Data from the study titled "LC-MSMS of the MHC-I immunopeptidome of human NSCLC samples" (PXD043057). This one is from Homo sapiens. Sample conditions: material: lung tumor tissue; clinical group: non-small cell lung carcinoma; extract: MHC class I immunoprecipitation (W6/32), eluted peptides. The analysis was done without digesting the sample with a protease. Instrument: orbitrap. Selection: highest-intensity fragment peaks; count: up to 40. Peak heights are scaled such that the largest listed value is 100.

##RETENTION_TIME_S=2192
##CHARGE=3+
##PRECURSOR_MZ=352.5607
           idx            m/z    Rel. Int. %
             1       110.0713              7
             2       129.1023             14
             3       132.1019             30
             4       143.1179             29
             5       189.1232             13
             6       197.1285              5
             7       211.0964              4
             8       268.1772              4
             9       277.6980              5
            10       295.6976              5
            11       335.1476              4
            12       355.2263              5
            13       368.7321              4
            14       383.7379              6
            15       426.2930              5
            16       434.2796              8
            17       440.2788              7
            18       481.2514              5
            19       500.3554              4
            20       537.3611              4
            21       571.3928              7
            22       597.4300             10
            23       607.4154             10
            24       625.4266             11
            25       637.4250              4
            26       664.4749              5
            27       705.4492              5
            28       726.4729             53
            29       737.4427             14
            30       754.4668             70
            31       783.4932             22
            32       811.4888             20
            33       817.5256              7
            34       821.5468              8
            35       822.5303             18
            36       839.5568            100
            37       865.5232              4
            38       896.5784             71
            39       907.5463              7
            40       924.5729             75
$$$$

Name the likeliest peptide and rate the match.
RRLKAELGI
P(correct): 0.99

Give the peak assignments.
132.1019 = y1 +I, 189.1232 = y2 +G, 426.2930 = b3 +RRL, 277.6980 = b4++ +K, 625.4266 = b5 +A, 754.4668 = b6 +E, 434.2796 = b7++ +L, 924.5729 = b8 +G, 537.3611 = b4-NH3, 607.4154 = b5-H2O, 737.4427 = b6-NH3, 368.7321 = b6-H2O++, 907.5463 = b8-NH3, 597.4300 = a5, 726.4729 = a6, 896.5784 = a8

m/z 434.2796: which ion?
The signal at m/z 434.2796 corresponds to b7++, namely the first 7 residues (RRLKAEL), charge 2+.

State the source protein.
Isopentenyl-diphosphate Delta-isomerase 1 (IDI1, Q13907), residues 110 to 118.

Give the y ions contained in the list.
y1 and y2.

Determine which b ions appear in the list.
b3, b4, b5, b6, b7 and b8.